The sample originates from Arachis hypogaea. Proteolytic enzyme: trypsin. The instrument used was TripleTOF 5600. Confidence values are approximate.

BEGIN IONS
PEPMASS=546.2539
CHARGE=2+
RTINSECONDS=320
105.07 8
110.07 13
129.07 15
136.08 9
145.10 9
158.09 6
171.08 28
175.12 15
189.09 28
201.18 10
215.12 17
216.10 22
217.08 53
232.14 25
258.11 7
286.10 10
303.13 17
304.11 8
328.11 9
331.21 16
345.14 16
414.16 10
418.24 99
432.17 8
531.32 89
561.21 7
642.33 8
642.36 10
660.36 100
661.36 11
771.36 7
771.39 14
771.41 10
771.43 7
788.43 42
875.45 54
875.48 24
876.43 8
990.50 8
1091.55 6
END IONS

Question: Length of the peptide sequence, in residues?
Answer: 9 residues long.

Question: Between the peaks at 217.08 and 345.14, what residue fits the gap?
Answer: Subtraction gives 128.06, which matches the residue mass of glutamine (Q) (128.06).

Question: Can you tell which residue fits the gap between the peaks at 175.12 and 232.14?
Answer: Subtraction gives 57.02, which matches the residue mass of glycine (G) (57.02).

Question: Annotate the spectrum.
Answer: 158.09 [y1-NH3+], 175.12 [y1+], 189.09 [a2+], 215.12 [y2-NH3+], 217.08 [b2+], 232.14 [y2+], 328.11 [b3-NH3+], 345.14 [b3+], 561.21 [b5+], 875.45 [y7+]

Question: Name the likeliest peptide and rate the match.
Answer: DTQTDLWGR - 0.98

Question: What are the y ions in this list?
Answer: y1, y2 and y7.

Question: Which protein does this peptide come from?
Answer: 1,3-beta-glucan synthase (Ahy_A03g014009, A0A445DWY8), residues 870 to 878; number of other genes with the same peptide: 1.

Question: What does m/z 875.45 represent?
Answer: Peak at m/z 875.45, assigned y7+: the last 7 residues (QTDLWGR), charge 1+.

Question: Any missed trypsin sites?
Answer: Missed sites: 0.